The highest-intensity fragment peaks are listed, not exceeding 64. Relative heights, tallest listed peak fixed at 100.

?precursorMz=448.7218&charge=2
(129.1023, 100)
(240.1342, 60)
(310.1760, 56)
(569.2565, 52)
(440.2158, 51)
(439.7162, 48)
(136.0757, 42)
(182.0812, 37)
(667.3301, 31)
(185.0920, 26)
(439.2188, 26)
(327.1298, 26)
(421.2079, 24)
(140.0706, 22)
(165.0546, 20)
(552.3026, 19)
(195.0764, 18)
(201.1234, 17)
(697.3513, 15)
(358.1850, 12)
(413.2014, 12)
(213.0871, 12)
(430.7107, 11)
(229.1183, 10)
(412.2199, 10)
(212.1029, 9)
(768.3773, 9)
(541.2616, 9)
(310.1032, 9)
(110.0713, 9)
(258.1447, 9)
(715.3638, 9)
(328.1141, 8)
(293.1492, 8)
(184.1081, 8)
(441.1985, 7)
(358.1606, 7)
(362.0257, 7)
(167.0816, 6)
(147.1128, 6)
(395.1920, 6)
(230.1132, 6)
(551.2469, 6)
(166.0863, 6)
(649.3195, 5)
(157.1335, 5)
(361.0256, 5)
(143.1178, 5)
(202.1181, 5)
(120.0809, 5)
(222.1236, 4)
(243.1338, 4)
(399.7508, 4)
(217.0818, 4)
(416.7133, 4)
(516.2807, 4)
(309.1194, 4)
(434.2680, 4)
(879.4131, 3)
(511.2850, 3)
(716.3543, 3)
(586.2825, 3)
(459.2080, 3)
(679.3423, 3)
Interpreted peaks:
immonium Y	136.08
y1	182.08
int(DL-CO)	201.12
a2	202.12
b2-H2O	212.10
b2-NH3	213.09
int(TD)	217.08
int(DL)	229.12
b2	230.11
int(EK-H2O)	240.13
int(LE)	243.13
int(EK)	258.14
y2-NH3	293.15
y2	310.18
b3-H2O	327.13
b3-NH3	328.11
int(DLE)	358.16
b6++	358.19
y3-H2O	421.21
y3	439.22
prec-H2O++	439.72
prec-H2O++ iso1	440.22
b4-NH3	441.20
int(TDLE)	459.21
y4	552.30
b5-H2O	569.26
y5-H2O	649.32
y5	667.33
b6-H2O	697.35
b6	715.36
y6	768.38
Possible sequences:
1. QTDLEKY, probability 90%
Modified residues: none; Chemical formula: C39H61N9O15; Precursor mass error: +0.4 ppm; Intensity explained: 64%; Precursor neutral mass: 895.429 Da; Order not fixed by the main ion series: none

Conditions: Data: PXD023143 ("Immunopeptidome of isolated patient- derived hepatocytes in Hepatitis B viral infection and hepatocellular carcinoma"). Sample: Homo sapiens. Sample details: extract: HLA-I bound peptides (immunoprecipitation). These are peptides measured without any protease digest. Tandem mass spectra were obtained on Orbitrap Fusion Lumos by means of HCD fragmentation.